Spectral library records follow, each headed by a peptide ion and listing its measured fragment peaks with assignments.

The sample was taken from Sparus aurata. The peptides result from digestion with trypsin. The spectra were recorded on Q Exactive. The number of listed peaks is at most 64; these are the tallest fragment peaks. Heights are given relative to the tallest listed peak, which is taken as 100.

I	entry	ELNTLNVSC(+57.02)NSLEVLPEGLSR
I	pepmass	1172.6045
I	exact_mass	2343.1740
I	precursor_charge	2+
              peak_mz RelativeIntensity (%)                   ion
-----------------------------------------------------------------
              168.065                     6
              175.118                    14                    y1
              179.616                     7
              183.112                     6
              186.122                    17        internal NV-CO
              196.445                     6
              196.453                    11
              198.086                     6       internal NT-H2O
              204.086                     9
              212.102                     7
              214.118                    12           internal NV
              216.097                     7           internal NT
              243.132                     8                    b2
              244.091                     7
              274.091                     7
              282.880                     6
              282.893                    11
              329.181                     6                    a3
              357.175                     6                    b3
              422.203                     8
              426.195                     6
              432.256                    10                    y4
              440.212                    19                b4-H2O
              442.024                    10
              454.232                     7
              456.216                     8
              457.525                     8
              535.284                     6
              553.297                     8                b5-H2O
              565.255                    13
              589.303                    14
              653.797                     9
              658.348                   100                    y6
              687.329                     6
              766.409                     8                b7-H2O
              771.432                    38                    y7
              785.825                     8
              870.500                    14                    y8
              965.411                    30
              999.542                     8                    y9
             1152.518                     6
             1164.105                    10
             1177.489                    28
             1180.495                     9
             1199.656                     7                   y11
             1200.660                     7                 y11+i
             1202.087                     8
             1234.046                    11
             1288.761                     6
             1291.111                     6
             1313.695                     9                   y12
             1410.198                     6
             1412.639                    10
             1473.729                    12                   y13
             1530.181                     6
             1530.660                     6
             1543.745                     8               y14-NH3
             1560.761                    42                   y14
             1651.733                     8
             1659.826                    12                   y15
             1699.803                     7
             1768.125                    14
             1773.871                    22                   y16
             1886.960                     7                   y17
Conf.: probable

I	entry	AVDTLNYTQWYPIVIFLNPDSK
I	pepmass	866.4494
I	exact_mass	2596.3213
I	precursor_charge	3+
              peak_mz RelativeIntensity (%)                   ion
-----------------------------------------------------------------
              183.148                    77        internal PI-CO
              185.127                    12
              185.164                    14
              197.127                    13       internal TL-H2O
              201.086                    12
              201.122                    20
              211.143                    79           internal PI
              212.101                    13           internal NP
              215.138                    17           internal TL
              217.081                    20           internal DT
              228.133                    24           internal LN
              230.112                    20           internal TQ
              233.164                    19        internal IF-CO
              234.143                    39                    y2
              242.148                    13
              261.158                    15           internal IF
              268.164                    19
              286.138                    16                    b3
              310.211                    57          internal PIV
              367.207                    41
              387.184                    20                    b4
              416.191                    12          internal TQW
              416.741                    36
              423.294                    18         internal PIVI
              446.222                    96                    y4
              466.274                    20
              482.260                    14                b5-H2O
              507.794                    40
              516.797                    23
              560.266                    60                    y5
              563.290                    14
              567.284                    21
              570.364                    24        internal PIVIF
              573.312                    12
              573.815                    13
              582.319                    14
              621.855                    15                 y11^2
              638.861                    12
              673.349                    37                    y6
              691.412                    20
              696.376                    23
              696.873                    26
              753.393                    39
              777.373                    17                    b7
              783.360                    25
              812.936                    12
              820.415                    81                    y7
              826.929                    31
              897.397                    46
              933.498                    67                    y8
              988.468                    17                b9-H2O
             1006.472                    20                    b9
             1009.574                    45
             1010.484                    32
             1032.567                    45                    y9
             1081.532                    25
             1108.068                    12
             1145.653                    18                   y10
             1182.570                    33
             1192.554                    28                   b10
             1222.559                    13
             1242.703                   100                   y11
             1355.623                    13                   b11
             1356.627                    17                 b11+i
Conf.: confident